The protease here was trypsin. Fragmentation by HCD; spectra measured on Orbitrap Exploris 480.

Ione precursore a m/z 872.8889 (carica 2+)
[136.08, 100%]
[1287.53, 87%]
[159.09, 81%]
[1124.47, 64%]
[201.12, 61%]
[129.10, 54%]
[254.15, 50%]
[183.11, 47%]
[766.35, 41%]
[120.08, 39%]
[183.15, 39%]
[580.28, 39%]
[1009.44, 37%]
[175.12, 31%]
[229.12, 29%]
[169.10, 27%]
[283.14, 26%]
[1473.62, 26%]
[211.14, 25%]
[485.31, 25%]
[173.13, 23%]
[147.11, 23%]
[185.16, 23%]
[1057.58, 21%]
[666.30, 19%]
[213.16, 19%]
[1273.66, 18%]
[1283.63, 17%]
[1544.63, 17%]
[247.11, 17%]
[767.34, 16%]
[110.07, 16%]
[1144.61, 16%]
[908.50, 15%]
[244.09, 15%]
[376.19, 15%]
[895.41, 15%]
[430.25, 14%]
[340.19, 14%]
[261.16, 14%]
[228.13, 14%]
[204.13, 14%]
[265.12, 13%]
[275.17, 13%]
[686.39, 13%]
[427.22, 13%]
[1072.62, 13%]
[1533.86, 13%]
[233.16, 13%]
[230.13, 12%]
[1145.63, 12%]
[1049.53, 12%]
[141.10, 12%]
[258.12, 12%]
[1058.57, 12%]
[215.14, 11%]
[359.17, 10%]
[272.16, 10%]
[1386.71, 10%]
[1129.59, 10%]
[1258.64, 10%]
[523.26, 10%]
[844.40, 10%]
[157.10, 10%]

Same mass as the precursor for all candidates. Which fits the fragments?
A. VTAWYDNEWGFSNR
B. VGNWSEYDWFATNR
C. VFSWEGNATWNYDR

A, i.e. VTAWYDNEWGFSNR. Matches (b and y ions) = 13 for A, 2 for B and 1 for C.

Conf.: near certain, 99%
Peak assignments:
120.08  F immonium
136.08  Y immonium
159.09  W immonium
173.13  a2+
175.12  y1+
183.11  b2-H2O+
201.12  b2+
244.09  internal NE
254.15  b3-H2O+
272.16  b3+
359.17  y3-NH3+
376.19  y3+
523.26  y4+
580.28  y5+
766.35  y6+
895.41  y7+
1009.44  y8+
1124.47  y9+
1287.53  y10+
1473.62  y11+
1544.63  y12+